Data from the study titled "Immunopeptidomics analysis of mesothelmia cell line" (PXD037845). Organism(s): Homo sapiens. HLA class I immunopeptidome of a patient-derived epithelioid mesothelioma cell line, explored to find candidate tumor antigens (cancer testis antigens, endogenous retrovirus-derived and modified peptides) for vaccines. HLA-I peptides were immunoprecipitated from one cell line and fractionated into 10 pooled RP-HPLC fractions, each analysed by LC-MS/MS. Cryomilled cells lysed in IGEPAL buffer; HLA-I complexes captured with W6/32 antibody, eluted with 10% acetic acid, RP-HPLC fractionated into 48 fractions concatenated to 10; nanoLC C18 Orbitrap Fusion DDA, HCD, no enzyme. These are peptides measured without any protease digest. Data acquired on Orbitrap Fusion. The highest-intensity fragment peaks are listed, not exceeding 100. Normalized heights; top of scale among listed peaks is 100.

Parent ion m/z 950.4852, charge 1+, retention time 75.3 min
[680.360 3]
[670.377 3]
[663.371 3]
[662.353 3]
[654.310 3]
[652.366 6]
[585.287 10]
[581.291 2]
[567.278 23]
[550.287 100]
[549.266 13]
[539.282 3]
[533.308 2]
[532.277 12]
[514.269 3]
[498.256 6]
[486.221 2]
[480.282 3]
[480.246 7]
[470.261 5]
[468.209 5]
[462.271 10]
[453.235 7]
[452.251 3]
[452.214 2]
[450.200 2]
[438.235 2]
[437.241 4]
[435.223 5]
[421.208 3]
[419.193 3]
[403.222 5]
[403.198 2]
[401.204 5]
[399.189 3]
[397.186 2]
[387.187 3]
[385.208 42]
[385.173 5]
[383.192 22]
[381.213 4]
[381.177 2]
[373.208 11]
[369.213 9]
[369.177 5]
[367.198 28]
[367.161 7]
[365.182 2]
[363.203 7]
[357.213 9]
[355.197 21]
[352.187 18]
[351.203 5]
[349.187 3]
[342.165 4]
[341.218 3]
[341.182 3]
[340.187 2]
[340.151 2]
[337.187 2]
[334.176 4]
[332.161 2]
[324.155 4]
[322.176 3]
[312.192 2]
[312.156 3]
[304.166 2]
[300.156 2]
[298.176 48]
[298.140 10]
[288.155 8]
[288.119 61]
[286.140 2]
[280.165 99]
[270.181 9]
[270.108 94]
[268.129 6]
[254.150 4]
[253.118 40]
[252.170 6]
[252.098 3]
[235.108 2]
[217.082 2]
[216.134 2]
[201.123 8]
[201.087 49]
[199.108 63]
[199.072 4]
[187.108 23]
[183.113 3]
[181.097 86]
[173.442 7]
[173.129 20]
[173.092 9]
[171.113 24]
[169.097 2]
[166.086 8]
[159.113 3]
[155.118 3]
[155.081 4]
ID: AESIPTVSF
Match confidence: 99%
Lower-ranked matches: none
PTMs: none | Molecular formula: C43H67N9O15 | Calculated monoisotopic mass: 949.4757 Da | Precursor error: +2.4 ppm | Share of listed intensity explained: 47% | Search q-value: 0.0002 | Protein: Mucin-16 (MUC16, Q8WXI7) | Location: 2244-2252 | Organism: Homo sapiens | Residues the ladder does not order: A1-E2
Annotated peaks:
| m/z | ion |
|---|---|
| 166.086 | y1+ |
| 253.118 | y2+ |
| 352.187 | y3+ |
| 453.235 | y4+ |
| 550.287 | y5+ |
| 663.371 | y6+ |
| 201.087 | b2+ |
| 288.119 | b3+ |
| 401.204 | b4+ |
| 498.256 | b5+ |
| 235.108 | y2-H2O+ |
| 334.176 | y3-H2O+ |
| 435.223 | y4-H2O+ |
| 532.277 | y5-H2O+ |
| 383.192 | b4-H2O+ |
| 480.246 | b5-H2O+ |
| 581.291 | b6-H2O+ |
| 680.360 | b7-H2O+ |
| 173.092 | a2+ |
| 373.208 | a4+ |
| 470.261 | a5+ |
| 280.165 | SIP-H2O internal |
| 288.155 | TVS internal |
| 298.176 | SIP internal |
| 312.192 | IPT internal |
| 385.208 | PTVS internal |